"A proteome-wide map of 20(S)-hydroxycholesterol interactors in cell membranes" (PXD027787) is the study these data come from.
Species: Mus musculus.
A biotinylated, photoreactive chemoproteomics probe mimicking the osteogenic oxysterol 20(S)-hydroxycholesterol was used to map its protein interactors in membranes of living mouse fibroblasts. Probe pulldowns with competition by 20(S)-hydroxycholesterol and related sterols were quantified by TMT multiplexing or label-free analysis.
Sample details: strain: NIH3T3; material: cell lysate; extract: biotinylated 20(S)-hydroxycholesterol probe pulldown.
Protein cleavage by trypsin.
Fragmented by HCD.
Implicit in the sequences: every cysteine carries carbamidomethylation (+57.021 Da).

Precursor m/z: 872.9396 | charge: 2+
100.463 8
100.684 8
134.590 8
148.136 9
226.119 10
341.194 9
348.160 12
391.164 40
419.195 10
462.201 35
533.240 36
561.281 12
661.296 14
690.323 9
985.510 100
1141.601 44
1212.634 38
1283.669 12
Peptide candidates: {"[+43.0058]-SIM[+15.9949]AAAGVPVVEGYHGK": "strong"}
Modified residues: carbamylation on the N-terminus and oxidation on M3 | Chemical formula: C76H121N21O24S | Calculated mass: 1743.8614 Da | Matched intensity: 87% | Bonds covered: 9 of 16 | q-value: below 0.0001 | Protein match: Methylcrotonoyl-CoA carboxylase subunit alpha, mitochondrial (Mccc1, Q99MR8) | Protein's organism: Mus musculus | Order taken from the database: S1-M3, P9-V11, G13-Y14, H15-K17
Ions assigned:
| m/z | ion |
|---|---|
| 341.194 | y3 |
| 561.281 | y5 |
| 690.323 | y6 |
| 985.510 | y9 |
| 1141.601 | y11 |
| 1212.634 | y12 |
| 1283.669 | y13 |
| 391.164 | b3 |
| 462.201 | b4 |
| 533.240 | b5 |
| 661.296 | b7 |
| 226.119 | b2-H2O |